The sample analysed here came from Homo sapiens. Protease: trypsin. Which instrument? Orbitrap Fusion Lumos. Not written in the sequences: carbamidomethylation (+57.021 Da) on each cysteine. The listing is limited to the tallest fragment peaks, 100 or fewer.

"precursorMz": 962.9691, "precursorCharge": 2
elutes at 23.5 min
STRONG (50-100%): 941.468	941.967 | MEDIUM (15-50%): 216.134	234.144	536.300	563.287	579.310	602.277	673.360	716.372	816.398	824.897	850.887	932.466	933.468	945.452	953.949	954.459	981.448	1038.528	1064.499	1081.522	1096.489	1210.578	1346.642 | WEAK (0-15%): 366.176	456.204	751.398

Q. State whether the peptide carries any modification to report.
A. Modified: yes (citrullination on R14).

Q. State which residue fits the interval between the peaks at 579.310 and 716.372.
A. Observed 137.062, residue mass 137.059, matched to histidine (H).

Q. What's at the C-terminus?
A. Lysine (K).

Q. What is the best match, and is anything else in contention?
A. {"SKEEQELHDIHSTR[Deamidated]SK": 0.90}

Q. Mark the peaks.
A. [(234.144, "y2"), (579.310, "y5"), (716.372, "y6"), (216.134, "b2"), (602.277, "b5"), (1096.489, "b9"), (1346.642, "b11"), (456.204, "b4-H2O"), (954.459, "precursor-NH3²⁺"), (366.176, "LHD internal")]